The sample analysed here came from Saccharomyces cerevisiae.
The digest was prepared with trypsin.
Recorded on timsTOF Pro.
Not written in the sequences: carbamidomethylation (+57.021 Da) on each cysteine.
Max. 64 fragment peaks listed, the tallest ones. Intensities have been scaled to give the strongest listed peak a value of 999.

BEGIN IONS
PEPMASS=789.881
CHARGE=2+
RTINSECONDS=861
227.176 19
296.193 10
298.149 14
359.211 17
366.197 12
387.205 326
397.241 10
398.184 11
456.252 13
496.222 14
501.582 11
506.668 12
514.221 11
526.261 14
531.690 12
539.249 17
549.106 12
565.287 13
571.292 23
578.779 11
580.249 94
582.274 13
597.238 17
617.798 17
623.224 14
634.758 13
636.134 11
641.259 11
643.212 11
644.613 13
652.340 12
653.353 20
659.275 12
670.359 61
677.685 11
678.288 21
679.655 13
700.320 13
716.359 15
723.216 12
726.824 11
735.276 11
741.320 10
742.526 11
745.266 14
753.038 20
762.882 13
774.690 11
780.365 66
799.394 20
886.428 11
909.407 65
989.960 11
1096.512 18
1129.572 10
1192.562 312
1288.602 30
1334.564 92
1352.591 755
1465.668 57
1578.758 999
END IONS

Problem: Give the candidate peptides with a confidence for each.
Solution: IICPSVESISNGM(ox)R
Est. probability: 99%

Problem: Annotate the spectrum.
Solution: 1578.758 is precursor; 1352.591 is y12; 387.205 is b3; 1192.562 is y11; 580.249 is y5; 1334.564 is y12-H2O; 780.365 is y7; 909.407 is y8; 670.359 is b6; 1465.668 is y13; 571.292 is b5; 799.394 is b7; 227.176 is b2; 359.211 is a3; 539.249 is y10-H2O++; 496.222 is y9-NH3++; 652.340 is b6-H2O; 886.428 is b8